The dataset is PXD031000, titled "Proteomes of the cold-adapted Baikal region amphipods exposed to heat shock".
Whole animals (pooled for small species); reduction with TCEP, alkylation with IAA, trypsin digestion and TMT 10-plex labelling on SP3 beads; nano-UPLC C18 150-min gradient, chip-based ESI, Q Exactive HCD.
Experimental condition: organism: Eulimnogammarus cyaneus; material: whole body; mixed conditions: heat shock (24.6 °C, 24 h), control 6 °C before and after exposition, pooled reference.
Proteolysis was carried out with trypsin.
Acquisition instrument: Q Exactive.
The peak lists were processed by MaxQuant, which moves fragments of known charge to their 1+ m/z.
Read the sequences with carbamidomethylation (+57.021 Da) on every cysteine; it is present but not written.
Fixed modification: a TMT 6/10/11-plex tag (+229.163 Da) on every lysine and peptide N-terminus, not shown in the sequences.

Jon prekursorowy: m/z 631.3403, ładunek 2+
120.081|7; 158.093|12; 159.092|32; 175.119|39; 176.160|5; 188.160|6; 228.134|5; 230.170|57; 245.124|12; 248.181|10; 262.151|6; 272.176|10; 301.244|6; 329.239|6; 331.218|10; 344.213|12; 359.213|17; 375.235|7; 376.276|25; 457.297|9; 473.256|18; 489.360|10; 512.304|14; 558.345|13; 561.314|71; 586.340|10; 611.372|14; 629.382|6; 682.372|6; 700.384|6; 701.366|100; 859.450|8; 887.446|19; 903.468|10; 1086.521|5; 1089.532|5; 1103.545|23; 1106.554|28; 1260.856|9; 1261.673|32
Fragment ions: 175.119 [y1] | 262.151 [y2] | 375.235 [y3] | 561.314 [y4] | 903.468 [y7] | 359.213 [b1] | 473.256 [b2] | 586.340 [b3] | 701.366 [b4] | 887.446 [b5] | 158.093 [y1-NH3] | 245.124 [y2-NH3] | 331.218 [a1] | 558.345 [a3] | 859.450 [a5] | 1261.673 [parent] | 228.134 [int. NL] | 159.092 [immonium W] | 230.170 [tag ion]
Hits:
* ENLDWLSR, 0.99
Modified residues: only the fixed ones
Calculated mass: 1260.6665 Da
Error: -0.4 ppm
Matched intensity: 68%
Cleavages seen: 7 of 7
Residues the ladder does not order: none